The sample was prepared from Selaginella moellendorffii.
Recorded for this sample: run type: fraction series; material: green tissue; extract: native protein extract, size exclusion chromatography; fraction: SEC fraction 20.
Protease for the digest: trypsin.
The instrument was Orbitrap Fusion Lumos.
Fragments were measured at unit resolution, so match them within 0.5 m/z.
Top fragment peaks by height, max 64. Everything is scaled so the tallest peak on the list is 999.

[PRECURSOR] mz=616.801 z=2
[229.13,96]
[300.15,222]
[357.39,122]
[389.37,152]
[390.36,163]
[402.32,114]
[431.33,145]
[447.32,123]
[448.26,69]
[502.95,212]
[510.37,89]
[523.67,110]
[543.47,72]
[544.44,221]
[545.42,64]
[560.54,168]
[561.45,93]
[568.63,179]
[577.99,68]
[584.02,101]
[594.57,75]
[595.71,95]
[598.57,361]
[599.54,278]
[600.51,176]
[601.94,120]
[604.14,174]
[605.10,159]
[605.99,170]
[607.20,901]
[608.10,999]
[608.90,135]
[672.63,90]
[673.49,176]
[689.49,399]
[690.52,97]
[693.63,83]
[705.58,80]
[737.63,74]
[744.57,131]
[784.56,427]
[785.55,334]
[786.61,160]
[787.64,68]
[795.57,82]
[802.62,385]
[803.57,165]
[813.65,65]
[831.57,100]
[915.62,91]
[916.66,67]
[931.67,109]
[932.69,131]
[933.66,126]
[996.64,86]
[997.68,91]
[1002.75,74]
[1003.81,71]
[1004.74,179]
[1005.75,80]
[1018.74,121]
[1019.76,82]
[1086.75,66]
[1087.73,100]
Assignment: LDAMLENQGNK 0.99
Modifications: none
Molecular formula: C50H85N15O19S
Calculated monoisotopic mass: 1231.5867 Da
Bonds covered: 6 of 10
Measured neutral mass: 1231.587 Da
Identified fragments: 229.13 b2, 431.33 b4, 502.95 y9^2+, 543.47 y5-NH3, 544.44 b5, 545.42 b5 isotope, 560.54 y5 or y10^2+, 608.10 p-H2O^2+, 673.49 b6, 689.49 y6, 690.52 y6 isotope, 802.62 y7, 803.57 y7 isotope, 915.62 b8, 1004.74 y9, 1005.75 y9 isotope, 1086.75 b10